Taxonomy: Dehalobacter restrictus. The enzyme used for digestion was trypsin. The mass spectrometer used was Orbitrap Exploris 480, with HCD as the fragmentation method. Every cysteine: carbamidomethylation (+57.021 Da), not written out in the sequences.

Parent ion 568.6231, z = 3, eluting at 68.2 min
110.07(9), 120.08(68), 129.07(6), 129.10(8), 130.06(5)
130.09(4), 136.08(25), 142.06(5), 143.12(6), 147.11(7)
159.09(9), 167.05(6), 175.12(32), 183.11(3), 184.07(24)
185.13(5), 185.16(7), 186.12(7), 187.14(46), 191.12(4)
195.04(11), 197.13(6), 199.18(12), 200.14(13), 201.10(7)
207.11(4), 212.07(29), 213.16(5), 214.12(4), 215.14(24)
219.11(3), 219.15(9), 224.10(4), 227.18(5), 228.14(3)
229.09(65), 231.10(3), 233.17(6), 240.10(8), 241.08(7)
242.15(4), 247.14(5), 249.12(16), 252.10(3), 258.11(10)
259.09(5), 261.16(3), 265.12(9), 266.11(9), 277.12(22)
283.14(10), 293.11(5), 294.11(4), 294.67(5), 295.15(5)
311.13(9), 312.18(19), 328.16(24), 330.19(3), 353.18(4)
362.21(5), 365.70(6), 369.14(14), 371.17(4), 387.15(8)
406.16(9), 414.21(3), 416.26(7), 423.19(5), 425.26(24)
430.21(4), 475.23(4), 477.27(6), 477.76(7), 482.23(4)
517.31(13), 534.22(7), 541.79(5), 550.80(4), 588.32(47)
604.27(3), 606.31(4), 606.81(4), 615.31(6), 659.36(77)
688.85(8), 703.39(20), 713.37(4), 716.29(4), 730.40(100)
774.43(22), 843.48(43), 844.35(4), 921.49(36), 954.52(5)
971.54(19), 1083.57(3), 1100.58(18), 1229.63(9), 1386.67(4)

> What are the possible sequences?
  NNVFEEQLAAYLHR, probability 99%

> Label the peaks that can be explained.
immonium H 110.07, immonium F 120.08, immonium Y 136.08, y1 175.12, int LA 185.13, int NV-CO 186.12, a2 201.10, b2-NH3 212.07, int NV 214.12, int VF-CO 219.15, b2 229.09, int EE-CO 231.10, int EQ-H2O 240.10, int EE-H2O 241.08, int QL 242.15, int VF 247.14, int FE-CO 249.12, int EQ 258.11, int EE 259.09, int FE 277.12, y4++ 294.67, y2-NH3 295.15, b3-NH3 311.13, y2 312.18, b3 328.16, y5++ 330.19, y6++ 365.70, int EEQ-H2O 369.14, int EEQ 387.15, int FEE 406.16, int YLH 414.21, y3 425.26, b4 475.23, y8-NH3++ 477.76, int FEEQ 534.22, y9-H2O++ 541.79, y9++ 550.80, y4 588.32, b5 604.27, y10-H2O++ 606.31, y10-NH3++ 606.81, y10++ 615.31, y5 659.36, y11++ 688.85, y6-NH3 713.37, b6-NH3 716.29, y6 730.40, y7 843.48, b7-NH3 844.35, y8-NH3 954.52, y8 971.54, y9 1100.58, y10 1229.63

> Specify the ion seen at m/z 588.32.
The peak at m/z 588.32 comes from y4, that is, the last 4 residues (YLHR), charge 1+.

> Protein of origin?
Hydantoinase/oxoprolinase family protein (GQ588_07640, A0A857DIS1), residues 147 to 160.

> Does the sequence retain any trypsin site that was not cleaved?
No missed cleavages.